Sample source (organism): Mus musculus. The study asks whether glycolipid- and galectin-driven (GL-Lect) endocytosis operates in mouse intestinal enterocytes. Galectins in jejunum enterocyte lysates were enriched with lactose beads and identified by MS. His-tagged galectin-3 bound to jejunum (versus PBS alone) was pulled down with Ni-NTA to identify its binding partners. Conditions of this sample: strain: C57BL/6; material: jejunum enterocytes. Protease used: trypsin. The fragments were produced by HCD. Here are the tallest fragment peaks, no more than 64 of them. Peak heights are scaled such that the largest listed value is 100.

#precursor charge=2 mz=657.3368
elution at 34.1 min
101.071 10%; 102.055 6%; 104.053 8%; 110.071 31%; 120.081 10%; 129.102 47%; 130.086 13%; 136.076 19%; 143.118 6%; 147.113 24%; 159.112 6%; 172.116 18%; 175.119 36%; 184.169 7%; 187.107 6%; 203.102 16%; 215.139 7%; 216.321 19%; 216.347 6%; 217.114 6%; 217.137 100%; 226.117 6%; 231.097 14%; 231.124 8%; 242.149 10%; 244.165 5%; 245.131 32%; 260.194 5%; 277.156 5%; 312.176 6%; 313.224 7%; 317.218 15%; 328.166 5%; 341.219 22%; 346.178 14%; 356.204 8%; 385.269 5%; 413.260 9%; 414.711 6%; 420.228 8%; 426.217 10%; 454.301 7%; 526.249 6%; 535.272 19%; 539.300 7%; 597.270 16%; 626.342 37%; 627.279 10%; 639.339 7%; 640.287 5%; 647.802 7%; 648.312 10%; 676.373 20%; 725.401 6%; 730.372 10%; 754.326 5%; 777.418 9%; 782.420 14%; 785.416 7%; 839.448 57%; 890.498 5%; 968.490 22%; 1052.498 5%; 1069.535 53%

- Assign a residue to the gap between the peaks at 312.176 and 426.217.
  The interval measures 114.041 and matches asparagine (N), residue mass 114.043.

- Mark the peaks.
    175.119 y1 +R
  312.176 y2 +H
  426.217 y3 +N
  539.300 y4 +I
  626.342 y5 +S
  725.401 y6 +V
  782.420 y7 +G
  839.448 y8 +G
  420.228 y8++
  968.490 y9 +E
  1069.535 y10 +T
  535.272 y10++
  245.131 b2 +MI
  346.178 b3 +T
  1052.498 y10-NH3
  328.166 b3-H2O
  217.137 a2
  159.112 internal VS-CO
  187.107 internal VS
  203.102 internal TE-CO
  215.139 internal IT
  231.097 internal TE
  102.055 imm E
  104.053 imm M
  110.071 imm H

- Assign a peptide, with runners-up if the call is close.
  MITEGGVSINHR (very strong, 99%)

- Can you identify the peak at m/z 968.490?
  m/z 968.490: y9, the last 9 residues (EGGVSINHR), charge 1+.

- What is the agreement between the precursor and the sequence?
  The mass error is +2.5 ppm, as the calculated m/z is 657.3352.